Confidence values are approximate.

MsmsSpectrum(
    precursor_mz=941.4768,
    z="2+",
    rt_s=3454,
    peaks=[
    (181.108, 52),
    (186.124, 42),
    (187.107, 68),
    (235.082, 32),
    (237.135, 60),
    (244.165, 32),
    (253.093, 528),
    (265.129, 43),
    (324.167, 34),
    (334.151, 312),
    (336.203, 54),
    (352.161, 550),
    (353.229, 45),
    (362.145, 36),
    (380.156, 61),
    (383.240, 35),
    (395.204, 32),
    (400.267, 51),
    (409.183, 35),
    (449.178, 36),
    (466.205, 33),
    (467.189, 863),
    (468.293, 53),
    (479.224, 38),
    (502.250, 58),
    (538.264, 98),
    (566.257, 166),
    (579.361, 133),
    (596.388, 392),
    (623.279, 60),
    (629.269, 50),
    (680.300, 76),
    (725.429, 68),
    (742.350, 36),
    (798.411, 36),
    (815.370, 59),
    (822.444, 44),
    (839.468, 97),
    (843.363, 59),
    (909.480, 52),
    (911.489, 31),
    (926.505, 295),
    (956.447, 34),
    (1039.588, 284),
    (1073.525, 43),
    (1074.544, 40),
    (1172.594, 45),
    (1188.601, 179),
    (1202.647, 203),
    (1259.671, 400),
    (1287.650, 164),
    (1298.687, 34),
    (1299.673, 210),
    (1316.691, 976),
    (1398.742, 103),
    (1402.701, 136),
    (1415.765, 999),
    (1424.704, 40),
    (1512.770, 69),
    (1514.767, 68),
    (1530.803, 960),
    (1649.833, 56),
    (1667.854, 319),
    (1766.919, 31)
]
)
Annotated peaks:
y2: 244.17
y3: 400.27
y5: 596.39
y6: 725.43
y7: 839.47
y8: 926.51
y9: 1039.59
y10: 1202.65
y11: 1259.67
y12: 1316.69
y13: 1415.77
y14: 1530.80
y15: 1667.85
y16: 1766.92
b3: 352.16
b4: 467.19
b5: 566.26
b6: 623.28
b7: 680.30
b8: 843.36
b9: 956.45
y3-NH3: 383.24
y5-NH3: 579.36
y7-NH3: 822.44
y8-NH3: 909.48
y12-H2O: 1298.69
y12-NH3: 1299.67
y13-NH3: 1398.74
y14-H2O: 1512.77
y15-H2O: 1649.83
b3-H2O: 334.15
b4-H2O: 449.18
a2: 187.11
a3: 324.17
a5: 538.26
a8: 815.37
int(VH): 237.14
int(HD): 253.09
int(PVR): 353.23
int(HDVG): 409.18
Candidates, best first:
1) DVHDVGGYLSNEPVRPK (prob. 0.99)
Mods: none
Calculated mass: 1880.9381 Da
Share of listed intensity explained: 86%
Bond coverage: 14 of 16
From protein: Peptidase M24 domain-containing protein (g.21673, A0A1B6EZL9)
Position in protein: 112-128
Measured neutral mass: 1880.939 Da

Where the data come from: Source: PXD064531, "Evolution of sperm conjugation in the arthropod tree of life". Sample conditions: organism: Cuerna striata; material: spermatostyles (pooled from several males); extract: SDS-PAGE gel slice, in-gel tryptic digest; fraction: gel slice 3. The peptides come from proteins digested with trypsin. Mass spectrometer: Orbitrap Fusion Lumos.